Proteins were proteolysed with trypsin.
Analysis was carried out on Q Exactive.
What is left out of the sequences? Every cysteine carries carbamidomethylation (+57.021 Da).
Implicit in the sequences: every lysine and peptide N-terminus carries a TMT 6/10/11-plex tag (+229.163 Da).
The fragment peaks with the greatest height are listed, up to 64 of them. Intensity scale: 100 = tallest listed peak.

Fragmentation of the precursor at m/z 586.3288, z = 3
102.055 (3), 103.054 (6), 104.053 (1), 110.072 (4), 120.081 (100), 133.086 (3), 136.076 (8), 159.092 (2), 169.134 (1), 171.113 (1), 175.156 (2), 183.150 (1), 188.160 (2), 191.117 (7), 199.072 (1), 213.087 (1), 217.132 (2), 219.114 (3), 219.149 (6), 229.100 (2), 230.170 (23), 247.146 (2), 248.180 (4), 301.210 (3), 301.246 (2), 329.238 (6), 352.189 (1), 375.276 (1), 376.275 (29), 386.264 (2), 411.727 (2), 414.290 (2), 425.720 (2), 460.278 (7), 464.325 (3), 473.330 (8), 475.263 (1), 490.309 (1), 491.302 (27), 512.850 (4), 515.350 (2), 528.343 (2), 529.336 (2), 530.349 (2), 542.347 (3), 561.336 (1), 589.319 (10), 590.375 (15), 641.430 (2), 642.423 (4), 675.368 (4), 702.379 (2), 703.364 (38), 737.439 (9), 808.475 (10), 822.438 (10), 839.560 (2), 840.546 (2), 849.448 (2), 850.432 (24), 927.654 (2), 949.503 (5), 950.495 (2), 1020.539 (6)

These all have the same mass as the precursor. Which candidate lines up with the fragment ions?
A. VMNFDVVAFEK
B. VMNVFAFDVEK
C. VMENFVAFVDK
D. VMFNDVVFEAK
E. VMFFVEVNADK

The answer is C. The matched b and y ions number 3 for A, 3 for B, 12 for C, 3 for D and 4 for E.

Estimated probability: 99%
Annotated peaks:
m/z 102.055: imm. E
m/z 104.053: imm. M
m/z 120.081: imm. F
m/z 171.113: int. VA
m/z 191.117: int. AF-CO
m/z 219.114: int. AF
m/z 219.149: int. FV-CO
m/z 230.170: intact tag
m/z 247.146: int. FV
m/z 301.246: a1
m/z 329.238: b1
m/z 376.275: y1
m/z 460.278: b2
m/z 491.302: y2
m/z 589.319: b3
m/z 590.375: y3
m/z 675.368: a4
m/z 703.364: b4
m/z 737.439: y4
m/z 808.475: y5
m/z 822.438: a5
m/z 850.432: b5
m/z 949.503: b6
m/z 1020.539: b7